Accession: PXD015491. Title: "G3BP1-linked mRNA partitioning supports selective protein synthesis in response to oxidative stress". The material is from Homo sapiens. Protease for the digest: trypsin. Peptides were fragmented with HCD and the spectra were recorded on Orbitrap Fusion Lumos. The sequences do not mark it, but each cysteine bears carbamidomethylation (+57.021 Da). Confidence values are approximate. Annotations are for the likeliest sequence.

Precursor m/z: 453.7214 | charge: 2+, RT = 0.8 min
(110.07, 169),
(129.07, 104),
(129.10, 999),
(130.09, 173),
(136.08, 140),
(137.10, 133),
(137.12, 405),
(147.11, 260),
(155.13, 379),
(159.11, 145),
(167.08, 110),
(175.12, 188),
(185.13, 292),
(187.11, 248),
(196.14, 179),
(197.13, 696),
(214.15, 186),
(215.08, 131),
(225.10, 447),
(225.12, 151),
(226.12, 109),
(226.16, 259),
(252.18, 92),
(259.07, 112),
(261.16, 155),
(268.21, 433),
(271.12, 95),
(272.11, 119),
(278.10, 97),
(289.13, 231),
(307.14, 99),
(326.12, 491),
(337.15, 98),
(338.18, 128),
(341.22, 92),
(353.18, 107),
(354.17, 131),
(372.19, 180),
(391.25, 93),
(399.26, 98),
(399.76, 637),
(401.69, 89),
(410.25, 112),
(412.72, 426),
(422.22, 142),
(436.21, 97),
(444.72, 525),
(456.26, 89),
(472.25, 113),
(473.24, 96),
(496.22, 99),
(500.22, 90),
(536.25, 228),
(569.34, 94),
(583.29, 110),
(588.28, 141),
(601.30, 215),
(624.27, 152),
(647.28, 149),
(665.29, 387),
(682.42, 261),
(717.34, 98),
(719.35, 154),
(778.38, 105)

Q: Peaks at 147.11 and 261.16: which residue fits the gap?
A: Gap of 114.05 observed, consistent with residue mass 114.04 for asparagine (N).

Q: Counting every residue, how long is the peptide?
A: 7 amino acid residues.

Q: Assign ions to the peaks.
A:
- 129.10: y1-18
- 444.72: p-18(2+)
- 665.29: y5
- 147.11: y1
- 536.25: y4
- 601.30: y5-64
- 214.15: a2
- 372.19: y3-17
- 130.09: y1-17
- 261.16: y2
- 225.12: b2-17
- 647.28: y5-18
- 354.17: b3-17
- 472.25: y4-64
- 353.18: b3-18
- 778.38: y6
- 500.22: b4-18

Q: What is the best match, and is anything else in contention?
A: QLEM[+15.9949]QNK
Reliability: 0.99
Close rivals: nothing close